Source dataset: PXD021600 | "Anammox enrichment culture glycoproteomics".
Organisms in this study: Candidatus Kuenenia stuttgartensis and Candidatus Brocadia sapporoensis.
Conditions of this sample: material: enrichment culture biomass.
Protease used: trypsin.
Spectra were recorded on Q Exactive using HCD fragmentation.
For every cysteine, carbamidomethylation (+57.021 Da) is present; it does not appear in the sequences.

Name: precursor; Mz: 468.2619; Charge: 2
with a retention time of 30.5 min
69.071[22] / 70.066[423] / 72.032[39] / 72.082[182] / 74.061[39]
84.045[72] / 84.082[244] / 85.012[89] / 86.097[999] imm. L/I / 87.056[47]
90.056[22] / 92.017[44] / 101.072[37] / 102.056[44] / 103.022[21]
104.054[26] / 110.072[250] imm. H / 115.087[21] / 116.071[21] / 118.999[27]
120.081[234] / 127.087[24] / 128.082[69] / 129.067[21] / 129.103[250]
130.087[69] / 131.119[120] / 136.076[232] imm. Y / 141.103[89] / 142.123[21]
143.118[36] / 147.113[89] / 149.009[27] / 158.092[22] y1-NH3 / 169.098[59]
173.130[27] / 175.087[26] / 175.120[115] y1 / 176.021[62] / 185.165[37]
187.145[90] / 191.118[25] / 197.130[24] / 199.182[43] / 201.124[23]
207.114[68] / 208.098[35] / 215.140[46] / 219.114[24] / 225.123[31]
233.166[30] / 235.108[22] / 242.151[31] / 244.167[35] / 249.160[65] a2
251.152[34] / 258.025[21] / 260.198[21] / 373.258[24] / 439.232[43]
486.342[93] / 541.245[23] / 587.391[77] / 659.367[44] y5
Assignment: LYAYLHR (confidence 80%) or other (confidence 20%)